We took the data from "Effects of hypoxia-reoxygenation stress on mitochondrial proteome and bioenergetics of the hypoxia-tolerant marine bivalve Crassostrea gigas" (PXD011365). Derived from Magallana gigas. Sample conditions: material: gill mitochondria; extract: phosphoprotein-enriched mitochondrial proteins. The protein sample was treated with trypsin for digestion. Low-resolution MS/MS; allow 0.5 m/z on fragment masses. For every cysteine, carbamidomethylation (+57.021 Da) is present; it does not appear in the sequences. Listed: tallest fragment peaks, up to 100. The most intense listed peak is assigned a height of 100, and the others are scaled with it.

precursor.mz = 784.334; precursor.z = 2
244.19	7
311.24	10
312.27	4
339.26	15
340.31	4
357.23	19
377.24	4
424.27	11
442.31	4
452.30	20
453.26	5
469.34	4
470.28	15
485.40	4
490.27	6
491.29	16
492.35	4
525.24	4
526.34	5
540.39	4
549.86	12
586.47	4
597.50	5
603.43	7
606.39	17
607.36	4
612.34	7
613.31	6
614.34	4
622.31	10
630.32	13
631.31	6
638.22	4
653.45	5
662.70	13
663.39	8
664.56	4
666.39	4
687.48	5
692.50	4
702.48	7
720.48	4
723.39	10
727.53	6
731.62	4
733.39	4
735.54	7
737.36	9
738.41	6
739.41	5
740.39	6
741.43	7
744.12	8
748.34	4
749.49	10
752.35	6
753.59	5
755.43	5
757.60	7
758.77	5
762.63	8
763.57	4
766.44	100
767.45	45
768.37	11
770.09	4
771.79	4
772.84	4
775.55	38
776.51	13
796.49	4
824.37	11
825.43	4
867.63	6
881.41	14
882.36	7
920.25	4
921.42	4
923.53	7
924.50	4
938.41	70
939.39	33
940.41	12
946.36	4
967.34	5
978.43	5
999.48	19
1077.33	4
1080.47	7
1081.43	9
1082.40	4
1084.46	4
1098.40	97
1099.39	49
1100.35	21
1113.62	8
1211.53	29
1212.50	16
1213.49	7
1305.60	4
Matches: {"ENIICGGSDMNMAR": "confident, 99%"}
Modified residues: only the fixed ones
Elemental formula: C60H102N20O23S3
Cleavages seen: 10 of 13
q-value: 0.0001
Order not shown by the fragments: E1-N2, M12-R14
Annotation: y3 +MAR 377.24, y4 +N 491.29, y5 +M 622.31, y6 +D 737.36, y7 +S 824.37, y8 +G 881.41, y9 +G 938.41, y10 +C 1098.40, y10++ 549.86, y11 +I 1211.53, y11++ 606.39, y12++ +I 662.70, b2 +EN 244.19, b3 +I 357.23, b4 +I 470.28, b5 +C 630.32, b6 +G 687.48, b9 +GSD 946.36, y9-NH3 921.42, y10-H2O 1080.47, y10-NH3 1081.43, b3-H2O 339.26, b4-H2O 452.30, b5-H2O 612.34, b12-NH3 1305.60, a4 442.31, p-H2O++ 775.55, y4 M+1 492.35, b5 M+1 631.31, y7 M+1 825.43, y8 M+1 882.36, y9 M+1 939.39, y10-NH3 M+1 1082.40, y10 M+1 1099.39, y11 M+1 1212.50